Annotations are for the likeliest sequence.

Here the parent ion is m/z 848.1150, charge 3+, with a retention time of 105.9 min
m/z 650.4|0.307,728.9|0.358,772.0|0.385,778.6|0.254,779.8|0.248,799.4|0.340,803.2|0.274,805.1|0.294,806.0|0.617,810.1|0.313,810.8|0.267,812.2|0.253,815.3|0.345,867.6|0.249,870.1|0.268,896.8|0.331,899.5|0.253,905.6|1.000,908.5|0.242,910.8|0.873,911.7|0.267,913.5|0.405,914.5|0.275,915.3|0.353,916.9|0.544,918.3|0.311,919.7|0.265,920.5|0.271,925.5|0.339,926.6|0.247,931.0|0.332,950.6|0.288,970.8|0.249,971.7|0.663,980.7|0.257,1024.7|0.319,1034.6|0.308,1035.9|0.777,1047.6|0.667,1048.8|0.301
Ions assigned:
  650.4 y5
  778.6 y6 +K
  925.5 y7 +F
  1035.9 y17²⁺
  908.5 y7-NH3
  926.6 y7 iso1
Putative IDs: {"DDELEIARIQGETFFKTVFRK": 0.90}
Chemical formula: C115H180N30O35
Calculated monoisotopic mass: 2541.3227 Da
Intensity explained: 15%
Bond coverage: 4 of 20
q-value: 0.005
Protein match: P25 protein (obr1, P30821)
Residues: 182-202
Organism: Schizosaccharomyces pombe
Observed mass: 2541.323 Da

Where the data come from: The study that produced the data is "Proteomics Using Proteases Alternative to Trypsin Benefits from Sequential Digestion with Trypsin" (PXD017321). The sample comes from Schizosaccharomyces pombe OY26. Precursors were fragmented using CID; instrument: LTQ Orbitrap Elite. MS2 resolution: low (0.5 m/z tolerance).